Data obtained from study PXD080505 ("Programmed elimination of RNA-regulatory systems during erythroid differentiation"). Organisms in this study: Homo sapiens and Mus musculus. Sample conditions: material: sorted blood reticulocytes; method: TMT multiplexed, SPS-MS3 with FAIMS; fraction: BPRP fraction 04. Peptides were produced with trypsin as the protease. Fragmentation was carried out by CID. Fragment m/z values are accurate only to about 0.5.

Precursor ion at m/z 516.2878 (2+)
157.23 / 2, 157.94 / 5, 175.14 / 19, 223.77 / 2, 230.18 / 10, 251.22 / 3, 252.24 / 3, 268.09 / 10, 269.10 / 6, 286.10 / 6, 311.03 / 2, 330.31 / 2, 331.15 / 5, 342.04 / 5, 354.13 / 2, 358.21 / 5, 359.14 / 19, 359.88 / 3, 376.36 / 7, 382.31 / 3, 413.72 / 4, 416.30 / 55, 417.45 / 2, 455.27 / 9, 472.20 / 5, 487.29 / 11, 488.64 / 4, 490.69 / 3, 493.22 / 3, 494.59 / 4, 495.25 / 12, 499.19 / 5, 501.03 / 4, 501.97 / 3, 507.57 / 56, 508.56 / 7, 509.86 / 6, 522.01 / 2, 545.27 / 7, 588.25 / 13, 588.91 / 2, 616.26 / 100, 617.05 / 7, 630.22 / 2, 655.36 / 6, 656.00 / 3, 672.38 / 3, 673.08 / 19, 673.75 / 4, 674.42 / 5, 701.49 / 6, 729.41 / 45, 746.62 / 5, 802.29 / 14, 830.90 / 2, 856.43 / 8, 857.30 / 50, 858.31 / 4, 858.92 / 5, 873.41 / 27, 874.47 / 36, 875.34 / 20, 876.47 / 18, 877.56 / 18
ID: (tmt)-GAEEQLR - low, 50%; else (tmt)-EGAEQLR - very low, 5%; else other - low, 45%
Different peptides fit this precursor.
Peak annotations (best match):
mz,ion
175.14,y1+
330.31,a2+
358.21,b2+
416.30,y3+
417.45,y3+ 13C
487.29,b3+
507.57,precursor-H2O++
545.27,y4+
616.26,b4+
674.42,y5+
857.30,b6+
858.31,b6+ 13C